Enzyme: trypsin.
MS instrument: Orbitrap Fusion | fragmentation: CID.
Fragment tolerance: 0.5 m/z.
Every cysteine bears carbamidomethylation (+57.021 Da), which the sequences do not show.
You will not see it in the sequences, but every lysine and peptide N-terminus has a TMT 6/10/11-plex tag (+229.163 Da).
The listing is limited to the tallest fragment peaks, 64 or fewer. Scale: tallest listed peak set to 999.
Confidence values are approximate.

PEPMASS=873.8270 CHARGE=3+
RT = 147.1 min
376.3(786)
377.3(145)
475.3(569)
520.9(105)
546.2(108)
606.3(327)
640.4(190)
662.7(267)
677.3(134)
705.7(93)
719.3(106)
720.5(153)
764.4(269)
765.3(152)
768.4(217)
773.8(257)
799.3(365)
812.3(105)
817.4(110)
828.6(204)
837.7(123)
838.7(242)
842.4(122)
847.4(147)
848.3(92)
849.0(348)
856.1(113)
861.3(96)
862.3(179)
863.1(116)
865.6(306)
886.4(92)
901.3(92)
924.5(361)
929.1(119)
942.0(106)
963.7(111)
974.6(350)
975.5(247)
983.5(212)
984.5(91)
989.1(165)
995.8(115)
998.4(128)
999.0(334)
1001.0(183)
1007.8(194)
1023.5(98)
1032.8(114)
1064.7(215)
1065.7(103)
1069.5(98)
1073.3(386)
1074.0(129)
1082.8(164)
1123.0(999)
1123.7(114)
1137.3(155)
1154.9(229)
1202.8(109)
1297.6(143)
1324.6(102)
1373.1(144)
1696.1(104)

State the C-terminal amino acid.
K = lysine.

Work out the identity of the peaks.
y1 376.3
y2 475.3
y3 606.3
y4 677.3
y5 764.4
y6 924.5
y7 1023.5
b4 640.4
b6 768.4
b9 983.5
b10 2+ 520.9
b13 2+ 662.7
b16 2+ 799.3
b20 2+ 1007.8
b21 2+ 1073.3
b22 2+ 1123.0
y11 2+ or b14 2+ 705.7
y1 isotope 377.3
y5 isotope 765.3
b9 isotope 984.5

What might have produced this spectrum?
  VVIVGAGSAGLGISDAVCSAMVK - high

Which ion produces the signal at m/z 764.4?
The m/z 764.4 peak is y5, meaning the last 5 residues (SAMVK), charge 1+.

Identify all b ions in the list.
b4, b6, b9, b10, b13, b16, b20, b21 and b22.

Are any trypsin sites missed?
None present.

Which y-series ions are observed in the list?
y1, y2, y3, y4, y5, y6 and y7.